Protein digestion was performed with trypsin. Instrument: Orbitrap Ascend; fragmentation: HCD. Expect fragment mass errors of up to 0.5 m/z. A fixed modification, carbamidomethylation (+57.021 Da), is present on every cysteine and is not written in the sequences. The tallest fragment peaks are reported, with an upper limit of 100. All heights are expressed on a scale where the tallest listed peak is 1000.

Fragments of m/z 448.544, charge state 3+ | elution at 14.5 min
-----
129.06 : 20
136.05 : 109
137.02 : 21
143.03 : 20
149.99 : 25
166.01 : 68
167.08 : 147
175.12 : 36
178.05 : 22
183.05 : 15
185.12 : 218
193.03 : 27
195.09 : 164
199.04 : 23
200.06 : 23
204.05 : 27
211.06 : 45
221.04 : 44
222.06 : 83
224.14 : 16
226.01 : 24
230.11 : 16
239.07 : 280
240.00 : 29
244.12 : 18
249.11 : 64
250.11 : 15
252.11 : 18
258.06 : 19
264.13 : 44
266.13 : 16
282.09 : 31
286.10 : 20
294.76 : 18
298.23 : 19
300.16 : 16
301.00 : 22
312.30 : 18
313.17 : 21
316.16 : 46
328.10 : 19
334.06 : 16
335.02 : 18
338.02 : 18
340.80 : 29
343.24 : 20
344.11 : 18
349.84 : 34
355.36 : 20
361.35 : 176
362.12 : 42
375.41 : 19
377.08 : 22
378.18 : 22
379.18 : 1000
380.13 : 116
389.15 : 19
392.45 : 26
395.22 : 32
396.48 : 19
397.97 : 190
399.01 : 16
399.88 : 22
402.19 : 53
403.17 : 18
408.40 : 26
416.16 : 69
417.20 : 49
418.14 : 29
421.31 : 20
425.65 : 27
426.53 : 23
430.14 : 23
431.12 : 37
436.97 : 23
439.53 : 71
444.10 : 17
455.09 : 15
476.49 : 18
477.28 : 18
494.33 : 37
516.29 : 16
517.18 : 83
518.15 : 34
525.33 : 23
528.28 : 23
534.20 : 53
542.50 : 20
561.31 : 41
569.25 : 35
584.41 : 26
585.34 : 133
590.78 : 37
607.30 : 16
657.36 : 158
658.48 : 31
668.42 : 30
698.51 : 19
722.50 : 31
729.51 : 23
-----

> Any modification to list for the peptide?
Yes. Reportable: a heavy SILAC label on R12.

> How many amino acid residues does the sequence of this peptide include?
Residue count: 12.

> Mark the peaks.
185.12 is y1+, 528.28 is y5+, 585.34 is y6+, 722.50 is y7+, 167.08 is y1-H2O+, 239.07 is y2-NH3+, 136.05 is immonium Y

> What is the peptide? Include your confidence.
- YIDTEHGGSQAR(+10)	very strong